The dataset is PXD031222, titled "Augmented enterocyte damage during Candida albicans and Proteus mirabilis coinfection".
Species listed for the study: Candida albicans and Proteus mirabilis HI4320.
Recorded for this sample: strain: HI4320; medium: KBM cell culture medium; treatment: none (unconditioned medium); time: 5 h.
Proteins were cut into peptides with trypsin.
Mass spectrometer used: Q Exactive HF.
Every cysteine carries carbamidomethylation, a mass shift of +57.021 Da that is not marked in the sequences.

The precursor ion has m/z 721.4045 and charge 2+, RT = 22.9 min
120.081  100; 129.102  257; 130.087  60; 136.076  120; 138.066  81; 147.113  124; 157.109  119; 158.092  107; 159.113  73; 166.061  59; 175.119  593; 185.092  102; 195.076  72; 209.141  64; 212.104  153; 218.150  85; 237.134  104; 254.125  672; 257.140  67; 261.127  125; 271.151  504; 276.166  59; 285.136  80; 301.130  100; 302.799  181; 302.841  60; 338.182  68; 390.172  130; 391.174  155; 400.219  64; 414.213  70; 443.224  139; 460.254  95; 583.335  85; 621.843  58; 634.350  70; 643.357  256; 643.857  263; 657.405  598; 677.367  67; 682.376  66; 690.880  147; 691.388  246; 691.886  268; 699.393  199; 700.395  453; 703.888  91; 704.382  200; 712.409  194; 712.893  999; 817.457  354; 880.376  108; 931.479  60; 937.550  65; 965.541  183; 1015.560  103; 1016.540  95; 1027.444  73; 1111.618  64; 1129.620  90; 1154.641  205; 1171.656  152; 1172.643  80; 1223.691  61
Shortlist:
#1 NRPTRPIFPSTR [high]
Formula: C63H104N22O17; Precursor mass error: -0.4 ppm; Cleavages seen: 5 of 11; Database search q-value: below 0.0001; Source protein: Glycosyltransferase (PMI2517, B4EXB6); Protein positions: 130-141; Protein's organism: Proteus mirabilis; Precursor neutral mass: 1440.794 Da; Order taken from the database: N1-R2, P3-R5, P6-F8, P9-S10
Annotated peaks: 712.89 is p-NH3++, 254.13 is b2-NH3, 175.12 is y1, 271.15 is b2, 817.46 is y7, 1154.64 is y10-NH3, 712.41 is p-H2O++, 965.54 is b8-NH3, 1171.66 is y10, 443.22 is y4-NH3, 157.11 is y1-H2O, 158.09 is y1-NH3, 185.09 is internal PS, 120.08 is F immonium, 460.25 is y4, 634.35 is b11++, 276.17 is y2